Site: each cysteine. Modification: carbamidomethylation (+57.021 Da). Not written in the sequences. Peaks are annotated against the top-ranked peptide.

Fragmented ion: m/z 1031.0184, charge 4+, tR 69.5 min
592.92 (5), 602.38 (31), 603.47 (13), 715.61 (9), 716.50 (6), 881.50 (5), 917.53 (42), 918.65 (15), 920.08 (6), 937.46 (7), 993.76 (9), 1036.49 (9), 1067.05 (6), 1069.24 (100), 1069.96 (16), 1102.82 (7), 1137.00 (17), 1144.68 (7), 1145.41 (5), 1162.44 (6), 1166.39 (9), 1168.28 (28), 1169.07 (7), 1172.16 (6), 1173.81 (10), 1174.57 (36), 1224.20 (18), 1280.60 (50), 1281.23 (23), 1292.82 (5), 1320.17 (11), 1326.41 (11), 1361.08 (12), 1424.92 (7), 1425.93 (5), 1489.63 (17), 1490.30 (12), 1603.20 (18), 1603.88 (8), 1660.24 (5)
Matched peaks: 602.38 (y6), 715.61 (y7), 1144.68 (y11), 881.50 (b16²⁺), 1166.39 (b21²⁺), 1424.92 (b25²⁺), 1489.63 (b26²⁺), 1660.24 (b29²⁺), 917.53 (y9 or b8), 1069.24 (y29³⁺ or b28³⁺), 1280.60 (b23²⁺ or y23²⁺), 1603.20 (y29²⁺ or b28²⁺), 603.47 (y6 isotope)
Sequence: NNNEKDMALTAFVLISLQEAKDICEEQVN[Deamidated]SLPGSITK
Reliability: 0.30
Alternatives: NNNEKDMALTAFVLISLQ[Deamidated]EAKDICEEQVNSLPGSITK 0.25; NNNEKDMALTAFVLISLQEAKDICEEQ[Deamidated]VNSLPGSITK 0.10; NN[Deamidated]NEKDMALTAFVLISLQEAKDICEEQVNSLPGSITK 0.05
Observed mass: 4120.044 Da

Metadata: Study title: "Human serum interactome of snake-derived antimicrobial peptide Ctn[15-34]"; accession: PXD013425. Biological source: Homo sapiens. Digestion enzyme: trypsin. MS2 spectra: CID, acquired on LTQ Orbitrap Velos. Fragments were measured at unit resolution, so match them within 0.5 m/z.